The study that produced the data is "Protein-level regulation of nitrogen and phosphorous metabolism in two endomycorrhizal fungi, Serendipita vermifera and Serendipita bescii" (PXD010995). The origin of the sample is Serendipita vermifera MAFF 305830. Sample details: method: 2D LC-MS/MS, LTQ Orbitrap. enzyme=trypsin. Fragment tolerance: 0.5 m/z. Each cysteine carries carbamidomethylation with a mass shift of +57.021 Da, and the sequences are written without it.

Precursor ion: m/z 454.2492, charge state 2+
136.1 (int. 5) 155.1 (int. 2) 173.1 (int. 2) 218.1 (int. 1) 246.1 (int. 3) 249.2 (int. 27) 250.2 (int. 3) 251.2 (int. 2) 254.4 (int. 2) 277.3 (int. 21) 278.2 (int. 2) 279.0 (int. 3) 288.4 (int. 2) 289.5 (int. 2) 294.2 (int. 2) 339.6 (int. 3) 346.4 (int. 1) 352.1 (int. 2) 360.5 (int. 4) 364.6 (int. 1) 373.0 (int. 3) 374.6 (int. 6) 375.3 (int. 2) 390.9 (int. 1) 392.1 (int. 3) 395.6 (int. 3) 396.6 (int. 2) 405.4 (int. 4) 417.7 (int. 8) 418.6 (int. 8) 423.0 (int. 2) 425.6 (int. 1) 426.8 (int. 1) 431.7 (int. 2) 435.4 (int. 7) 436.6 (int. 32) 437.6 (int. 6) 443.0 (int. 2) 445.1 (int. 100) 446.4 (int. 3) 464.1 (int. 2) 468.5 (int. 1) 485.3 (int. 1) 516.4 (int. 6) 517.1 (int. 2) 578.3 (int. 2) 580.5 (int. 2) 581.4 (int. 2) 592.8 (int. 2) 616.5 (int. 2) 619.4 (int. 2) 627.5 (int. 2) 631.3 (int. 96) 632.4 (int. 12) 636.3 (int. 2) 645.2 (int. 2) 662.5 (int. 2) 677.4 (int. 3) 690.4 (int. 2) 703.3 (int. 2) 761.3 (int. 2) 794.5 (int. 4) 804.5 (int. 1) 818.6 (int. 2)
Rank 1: LYDVQAAK
Estimated probability: 0.99
Could also be: none
Mods: none; Chemical formula: C41H66N10O13; Monoisotopic mass: 906.4811 Da; Share of listed intensity explained: 63%; Bond coverage: 4 of 7; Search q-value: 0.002; Source protein: Large ribosomal subunit protein uL23 N-terminal domain-containing protein (M408DRAFT_26804, A0A0C3AJB3); Taxon: Serendipita vermifera; Order not shown by the fragments: V4-A6, A7-K8
Assigned peaks:
ion	m/z
Imm-Y	136.1
a2	249.2
b2	277.3
b3	392.1
p-H2O^2+	445.1
y5	516.4
y6	631.3
y6 13C	632.4
b6	690.4
y7	794.5